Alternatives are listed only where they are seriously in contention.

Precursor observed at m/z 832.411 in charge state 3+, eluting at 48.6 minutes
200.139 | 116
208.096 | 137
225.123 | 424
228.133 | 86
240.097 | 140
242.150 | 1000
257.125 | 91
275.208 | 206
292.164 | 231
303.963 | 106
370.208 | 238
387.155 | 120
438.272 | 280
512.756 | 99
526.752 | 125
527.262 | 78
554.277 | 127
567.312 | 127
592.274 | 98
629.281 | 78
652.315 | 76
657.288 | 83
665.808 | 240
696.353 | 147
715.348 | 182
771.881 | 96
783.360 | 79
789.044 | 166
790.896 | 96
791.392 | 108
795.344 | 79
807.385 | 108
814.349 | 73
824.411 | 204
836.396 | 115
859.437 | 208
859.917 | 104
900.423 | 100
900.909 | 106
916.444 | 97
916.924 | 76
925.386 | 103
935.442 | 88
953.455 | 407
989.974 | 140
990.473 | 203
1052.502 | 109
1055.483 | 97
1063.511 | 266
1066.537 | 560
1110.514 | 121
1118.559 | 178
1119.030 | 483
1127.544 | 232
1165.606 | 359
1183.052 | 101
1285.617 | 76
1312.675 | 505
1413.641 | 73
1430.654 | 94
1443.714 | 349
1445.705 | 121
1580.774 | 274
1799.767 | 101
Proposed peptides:
* LQQFFNHHMFVLEQEEYKK (99%)
Modified residues: none
Molecular formula: C116H167N29O31S
Calculated mass: 2494.2104 Da
Share of listed intensity explained: 72%
Peaks accounted for:
  225.123 b2-NH3
  242.150 b2
  257.125 internal QQ
  275.208 y2
  292.164 internal YK
  370.208 b3
  438.272 y3
  526.752 b8(2+)
  567.312 y4
  592.274 b9(2+)
  657.288 b10-NH3(2+)
  665.808 b10(2+)
  696.353 y5
  715.348 b11(2+)
  771.881 b12(2+)
  790.896 y12(2+)
  791.392 y12(2+) 13C
  807.385 y6-NH3
  824.411 y6
  916.444 y14(2+)
  935.442 y7-H2O
  953.455 y7
  989.974 y15(2+)
  990.473 y15(2+) 13C
  1052.502 b8
  1063.511 y16(2+)
  1066.537 y8
  1119.030 y17-NH3(2+)
  1127.544 y17(2+)
  1165.606 y9
  1183.052 y18-NH3(2+)
  1312.675 y10
  1443.714 y11
  1580.774 y12

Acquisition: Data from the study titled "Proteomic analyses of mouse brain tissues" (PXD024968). The sample was prepared from Mus musculus. Proteins were subjected to digestion with trypsin. The peptide ions were fragmented by HCD; the mass spectrometer was Q Exactive HF.